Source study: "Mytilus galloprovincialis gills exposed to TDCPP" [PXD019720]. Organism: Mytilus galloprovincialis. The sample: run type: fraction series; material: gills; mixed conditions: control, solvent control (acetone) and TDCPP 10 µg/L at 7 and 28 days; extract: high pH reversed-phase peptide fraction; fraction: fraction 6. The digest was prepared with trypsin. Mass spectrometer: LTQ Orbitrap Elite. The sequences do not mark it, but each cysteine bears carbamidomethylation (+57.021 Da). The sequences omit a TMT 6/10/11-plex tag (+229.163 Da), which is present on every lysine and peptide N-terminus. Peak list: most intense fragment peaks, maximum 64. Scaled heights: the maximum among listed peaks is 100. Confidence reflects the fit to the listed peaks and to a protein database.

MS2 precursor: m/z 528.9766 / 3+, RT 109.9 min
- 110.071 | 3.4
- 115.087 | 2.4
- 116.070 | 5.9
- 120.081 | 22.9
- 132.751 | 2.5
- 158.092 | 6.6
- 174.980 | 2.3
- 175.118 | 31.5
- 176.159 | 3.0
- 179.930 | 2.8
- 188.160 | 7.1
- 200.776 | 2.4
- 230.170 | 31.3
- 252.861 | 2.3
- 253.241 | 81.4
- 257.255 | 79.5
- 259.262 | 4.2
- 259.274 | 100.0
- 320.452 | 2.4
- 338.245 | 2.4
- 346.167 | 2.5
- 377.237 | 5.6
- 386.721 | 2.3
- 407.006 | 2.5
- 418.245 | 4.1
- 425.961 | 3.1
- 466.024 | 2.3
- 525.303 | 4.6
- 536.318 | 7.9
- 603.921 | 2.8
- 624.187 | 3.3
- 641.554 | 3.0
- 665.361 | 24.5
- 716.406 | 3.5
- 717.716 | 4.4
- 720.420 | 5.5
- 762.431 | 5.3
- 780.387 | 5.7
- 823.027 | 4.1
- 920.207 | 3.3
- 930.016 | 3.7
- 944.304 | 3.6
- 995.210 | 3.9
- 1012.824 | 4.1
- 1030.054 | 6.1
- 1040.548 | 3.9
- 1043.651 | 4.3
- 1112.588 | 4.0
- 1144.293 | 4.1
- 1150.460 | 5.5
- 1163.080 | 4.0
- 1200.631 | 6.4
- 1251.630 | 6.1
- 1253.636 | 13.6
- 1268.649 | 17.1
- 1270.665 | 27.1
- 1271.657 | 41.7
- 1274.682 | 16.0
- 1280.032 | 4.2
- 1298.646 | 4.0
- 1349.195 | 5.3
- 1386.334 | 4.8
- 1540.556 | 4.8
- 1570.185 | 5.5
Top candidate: FAKDETFLR, confident
PTMs: only the fixed ones; Elemental formula: C68[13C]8H119N15[15N]2O19; Theoretical neutral mass: 1583.9077 Da; Mass error: +0.2 ppm; Intensity explained: 21%; Bonds covered: 5 of 8; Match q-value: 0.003; Protein: Alpha-1,4 glucan phosphorylase (MGAL_10B047227, A0A8B6CW94); Residues: 526-534; Measured neutral mass: 1583.908 Da
Peak annotations:
ion	m/z
y_1+	175.118
y_4+	536.318
y_5+	665.361
y_6+	780.387
b_1+	377.237
b_5++	525.303
y_1-NH3+	158.092
y_3-NH3+	418.245
imm(F)	120.081
tag ion	230.170